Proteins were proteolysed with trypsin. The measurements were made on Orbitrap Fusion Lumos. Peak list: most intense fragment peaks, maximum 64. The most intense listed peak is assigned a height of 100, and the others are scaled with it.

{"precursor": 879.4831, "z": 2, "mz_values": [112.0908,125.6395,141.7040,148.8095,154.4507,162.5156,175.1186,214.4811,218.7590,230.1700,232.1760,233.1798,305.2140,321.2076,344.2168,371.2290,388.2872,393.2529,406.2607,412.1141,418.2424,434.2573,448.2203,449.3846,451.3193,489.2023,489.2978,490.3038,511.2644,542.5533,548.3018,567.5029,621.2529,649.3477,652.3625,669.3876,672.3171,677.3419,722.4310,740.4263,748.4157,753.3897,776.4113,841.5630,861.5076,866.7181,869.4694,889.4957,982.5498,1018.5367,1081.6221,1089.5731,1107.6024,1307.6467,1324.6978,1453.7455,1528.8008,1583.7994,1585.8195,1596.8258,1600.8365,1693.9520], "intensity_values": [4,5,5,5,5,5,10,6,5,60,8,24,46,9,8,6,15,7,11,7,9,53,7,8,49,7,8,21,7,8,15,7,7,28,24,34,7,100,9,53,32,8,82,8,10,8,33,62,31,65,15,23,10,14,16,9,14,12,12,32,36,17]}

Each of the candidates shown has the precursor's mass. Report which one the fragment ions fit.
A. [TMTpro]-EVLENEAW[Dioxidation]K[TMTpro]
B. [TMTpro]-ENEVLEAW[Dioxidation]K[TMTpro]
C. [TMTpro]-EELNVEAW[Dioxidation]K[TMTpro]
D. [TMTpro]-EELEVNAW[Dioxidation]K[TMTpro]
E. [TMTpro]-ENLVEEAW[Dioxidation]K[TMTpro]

Choice B, [TMTpro]-ENEVLEAW[Dioxidation]K[TMTpro].

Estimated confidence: 90%
Ions assigned: {"y1": 451.32, "y2": 669.39, "y3": 740.43, "y4": 869.47, "y5": 982.55, "y6": 1081.62, "y8": 1324.70, "b1": 434.26, "b2": 548.30, "b3": 677.34, "b4": 776.41, "b5": 889.50, "b6": 1018.54, "b7": 1089.57, "b8": 1307.65, "y2-NH3": 652.36, "a1": 406.26, "a3": 649.35, "a4": 748.42, "whole tag": 305.21}